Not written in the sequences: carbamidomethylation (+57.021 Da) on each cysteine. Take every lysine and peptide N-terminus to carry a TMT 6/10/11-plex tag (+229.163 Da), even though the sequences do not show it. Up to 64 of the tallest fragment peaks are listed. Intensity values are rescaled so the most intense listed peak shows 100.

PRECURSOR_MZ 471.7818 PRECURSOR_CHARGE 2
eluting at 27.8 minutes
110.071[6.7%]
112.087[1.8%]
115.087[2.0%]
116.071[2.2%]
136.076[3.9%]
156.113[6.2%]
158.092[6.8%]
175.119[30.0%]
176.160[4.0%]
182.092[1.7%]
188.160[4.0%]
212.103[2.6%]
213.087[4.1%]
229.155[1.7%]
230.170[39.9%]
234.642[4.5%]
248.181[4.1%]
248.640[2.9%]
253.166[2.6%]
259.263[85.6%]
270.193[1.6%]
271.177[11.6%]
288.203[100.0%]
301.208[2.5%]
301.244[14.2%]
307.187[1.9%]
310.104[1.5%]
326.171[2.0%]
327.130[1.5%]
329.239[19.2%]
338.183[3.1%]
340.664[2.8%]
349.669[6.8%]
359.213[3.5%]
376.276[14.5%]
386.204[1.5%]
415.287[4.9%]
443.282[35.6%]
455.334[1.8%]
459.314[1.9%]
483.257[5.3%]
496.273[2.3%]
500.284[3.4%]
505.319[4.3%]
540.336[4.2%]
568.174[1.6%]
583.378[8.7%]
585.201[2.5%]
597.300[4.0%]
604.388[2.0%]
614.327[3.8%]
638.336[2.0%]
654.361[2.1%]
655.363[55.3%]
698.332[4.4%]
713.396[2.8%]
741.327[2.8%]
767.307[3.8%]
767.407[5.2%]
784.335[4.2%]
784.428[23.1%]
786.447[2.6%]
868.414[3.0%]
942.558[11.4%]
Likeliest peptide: AAAPDLR 75%
Neutral mass: 941.549 Da
Annotation: 175.119 y1 | 288.203 y2 | 500.284 y4 | 301.208 b1 | 443.282 b3 | 540.336 b4 | 655.363 b5 | 158.092 y1-NH3 | 270.193 y2-H2O | 271.177 y2-NH3 | 386.204 y3-NH3 | 483.257 y4-NH3 | 415.287 a3 | 942.558 prec | 213.087 int. PD | 326.171 int. PDL | 112.087 imm(R-NH3) | 230.170 cleaved tag

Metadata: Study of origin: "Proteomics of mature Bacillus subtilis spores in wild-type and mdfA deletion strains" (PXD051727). The sample under study is from Bacillus subtilis PY79. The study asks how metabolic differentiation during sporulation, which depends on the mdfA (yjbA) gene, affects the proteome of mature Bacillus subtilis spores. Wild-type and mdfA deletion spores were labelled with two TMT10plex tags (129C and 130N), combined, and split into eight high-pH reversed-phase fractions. Sample details: strain: PY79; material: mature spores; extract: high pH reversed-phase peptide fraction; fraction: 2. The enzyme used for digestion was trypsin. Measurements were performed with Orbitrap Fusion as the instrument.